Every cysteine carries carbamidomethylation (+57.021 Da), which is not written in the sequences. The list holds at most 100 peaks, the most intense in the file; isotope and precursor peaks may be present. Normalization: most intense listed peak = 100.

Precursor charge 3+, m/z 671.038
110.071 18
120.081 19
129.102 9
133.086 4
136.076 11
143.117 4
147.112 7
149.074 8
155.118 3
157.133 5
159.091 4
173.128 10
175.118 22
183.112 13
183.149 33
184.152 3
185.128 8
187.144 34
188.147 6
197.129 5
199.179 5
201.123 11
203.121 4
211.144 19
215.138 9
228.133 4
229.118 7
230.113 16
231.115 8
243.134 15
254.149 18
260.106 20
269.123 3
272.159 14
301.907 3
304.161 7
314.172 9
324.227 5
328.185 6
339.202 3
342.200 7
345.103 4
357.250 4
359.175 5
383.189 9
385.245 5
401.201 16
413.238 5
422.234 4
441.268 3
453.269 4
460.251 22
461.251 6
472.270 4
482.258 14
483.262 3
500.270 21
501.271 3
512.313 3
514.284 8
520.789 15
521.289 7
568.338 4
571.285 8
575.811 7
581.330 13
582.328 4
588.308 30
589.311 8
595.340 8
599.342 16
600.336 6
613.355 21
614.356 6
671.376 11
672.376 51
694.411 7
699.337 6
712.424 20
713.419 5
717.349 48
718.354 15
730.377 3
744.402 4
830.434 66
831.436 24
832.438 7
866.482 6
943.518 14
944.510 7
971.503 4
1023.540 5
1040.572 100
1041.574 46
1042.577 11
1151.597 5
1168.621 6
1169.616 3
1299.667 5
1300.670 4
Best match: ISALEVVMQPLLEQGVER
Certainty: very high
Modified residues: none
Formula: C88H151N23O28S
Bonds covered: 15 of 17
Order not shown by the fragments: I1-S2, G15-V16
Labelled peaks:
| m/z | ion |
|---|---|
| 1040.572 | y9 |
| 830.434 | y7 |
| 717.349 | y6 |
| 1041.574 | y9 M+1 |
| 183.149 | internal PL-CO |
| 588.308 | y5 |
| 831.436 | y7 M+1 |
| 175.118 | y1 |
| 460.251 | y4 |
| 613.355 | b6 |
| 260.106 | internal MQ |
| 712.424 | b7 |
| 211.144 | internal PL |
| 254.149 | b3-H2O |
| 401.201 | internal SALE |
| 520.789 | y9^2+ |
| 243.134 | internal LE |
| 718.354 | y6 M+1 |
| 943.518 | y8 |
| 272.159 | b3 |
| 183.112 | b2-H2O |
| 581.330 | internal PLLEQ |
| 201.123 | b2 |
| 1042.577 | y9 M+2 |
| 173.128 | a2 |
| 215.138 | internal LE-CO |
| 314.172 | internal ALE |
| 589.311 | y5 M+1 |
| 571.285 | y5-NH3 |
| 231.115 | internal VM |
| 514.284 | b5 |
| 185.128 | internal AL |
| 595.340 | b6-H2O |
| 575.811 | y10-H2O^2+ |
| 229.118 | internal EV |
| 521.289 | y9^2+ M+1 |
| 304.161 | y2 |
| 694.411 | b7-H2O |
| 342.200 | internal LEV |
| 832.438 | y7 M+2 |
| 699.337 | y6-H2O |
| 461.251 | y4 M+1 |
| 614.356 | b6 M+1 |
| 328.185 | internal EVV |
| 1168.621 | y10 |
| 413.238 | internal ALEV |
| 1151.597 | y10-NH3 |
| 324.227 | internal PLL |
| 1299.667 | y11 |
| 359.175 | y6^2+ |
| 1023.540 | y9-NH3 |
| 157.133 | internal AL-CO |
| 385.245 | b4 |
| 357.250 | a4 |
| 203.121 | internal VM-CO |
| 453.269 | internal PLLE |
| 1300.670 | y11 M+1 |
| 582.328 | internal PLLEQ M+1 |
| 1169.616 | y10 M+1 |
| 441.268 | internal LEVV |
| 339.202 | internal QPL |
| 184.152 | internal PL-CO M+1 |

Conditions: The protein sample was treated with trypsin for digestion. Instrument: Q Exactive (fragmentation by HCD).